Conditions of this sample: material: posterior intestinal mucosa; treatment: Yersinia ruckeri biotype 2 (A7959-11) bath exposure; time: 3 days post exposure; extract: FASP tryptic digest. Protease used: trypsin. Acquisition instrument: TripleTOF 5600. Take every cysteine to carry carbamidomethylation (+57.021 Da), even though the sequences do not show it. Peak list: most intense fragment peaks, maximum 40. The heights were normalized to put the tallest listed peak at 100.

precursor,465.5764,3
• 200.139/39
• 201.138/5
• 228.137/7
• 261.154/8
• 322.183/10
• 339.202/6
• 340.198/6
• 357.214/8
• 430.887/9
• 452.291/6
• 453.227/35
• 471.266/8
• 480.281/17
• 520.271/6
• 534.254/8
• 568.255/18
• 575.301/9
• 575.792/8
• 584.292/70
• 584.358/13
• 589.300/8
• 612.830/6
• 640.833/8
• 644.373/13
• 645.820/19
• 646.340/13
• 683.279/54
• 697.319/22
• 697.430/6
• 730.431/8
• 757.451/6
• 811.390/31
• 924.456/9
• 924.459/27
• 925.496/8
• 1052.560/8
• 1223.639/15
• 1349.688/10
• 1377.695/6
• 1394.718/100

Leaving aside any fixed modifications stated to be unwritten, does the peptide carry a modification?
Negative.

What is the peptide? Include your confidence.
NIDKLKDDMFR (confidence 99%)

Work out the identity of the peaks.
200.14 = a2, 228.14 = b2, 322.18 = y2, 357.21 = internal-IDK, 453.23 = y3, 568.26 = y4, 575.79 = y9-NH3(2+), 584.29 = y9(2+), 640.83 = y10(2+), 683.28 = y5, 811.39 = y6, 924.46 = y7, 1052.56 = y8

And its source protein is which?
glucuronosyltransferase (GSONMT00074562001, A0A060VSE8), residues 112 to 122 (other genes whose proteins hold it: 1).

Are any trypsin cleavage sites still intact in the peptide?
The peptide has 2, after K4 and K6.